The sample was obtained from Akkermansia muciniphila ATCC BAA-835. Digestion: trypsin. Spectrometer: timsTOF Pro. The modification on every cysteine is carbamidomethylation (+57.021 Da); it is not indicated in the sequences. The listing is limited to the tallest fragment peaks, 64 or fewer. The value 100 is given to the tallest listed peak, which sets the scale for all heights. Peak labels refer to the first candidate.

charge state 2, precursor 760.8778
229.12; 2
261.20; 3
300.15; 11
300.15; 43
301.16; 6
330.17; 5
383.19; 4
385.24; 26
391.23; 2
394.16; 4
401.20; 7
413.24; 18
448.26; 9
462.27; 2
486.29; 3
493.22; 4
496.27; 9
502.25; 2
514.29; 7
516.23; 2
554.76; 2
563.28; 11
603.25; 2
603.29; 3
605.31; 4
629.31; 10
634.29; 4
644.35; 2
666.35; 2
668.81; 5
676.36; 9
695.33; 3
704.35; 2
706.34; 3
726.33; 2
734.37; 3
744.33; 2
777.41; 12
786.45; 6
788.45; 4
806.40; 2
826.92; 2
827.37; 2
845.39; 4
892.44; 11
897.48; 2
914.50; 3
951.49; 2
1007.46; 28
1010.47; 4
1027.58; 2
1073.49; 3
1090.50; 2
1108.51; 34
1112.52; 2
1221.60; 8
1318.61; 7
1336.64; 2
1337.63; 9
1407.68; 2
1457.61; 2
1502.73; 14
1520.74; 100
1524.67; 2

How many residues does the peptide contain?
It has 14 residues.

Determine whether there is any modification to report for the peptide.
Yes, report deamidation on N10.

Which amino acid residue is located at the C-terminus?
Lysine, symbol K.

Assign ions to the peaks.
y3	391.23
y4	448.26
y5	563.28
y6	676.36
y7	777.41
y8	892.44
y9	1007.46
y10	1108.51
y10++	554.76
y11	1221.60
y12	1336.64
y12++	668.81
y13	1407.68
b3	300.15
b4	413.24
b5	514.29
b6	629.31
b7	744.33
b8	845.39
b10	1073.49
y10-H2O	1090.50
y12-H2O	1318.61
y13-H2O++	695.33
b5-H2O	496.27
b7-H2O	726.33
b8-H2O	827.37
b11-H2O	1112.52
a4	385.24
a5	486.29
p	1520.74
internal DIT	330.17
internal ADIT	401.20

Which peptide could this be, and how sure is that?
IADITDDTLN(deam)GMIK (99%)

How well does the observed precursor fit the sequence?
Calculation gives m/z 760.8793, hence an error of -1.9 ppm.

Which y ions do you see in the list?
y3, y4, y5, y6, y7, y8, y9, y10, y11, y12 and y13.

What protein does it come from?
Pyruvate flavodoxin/ferredoxin oxidoreductase domain protein (Amuc_0799, B2UQ98), residues 187 to 200.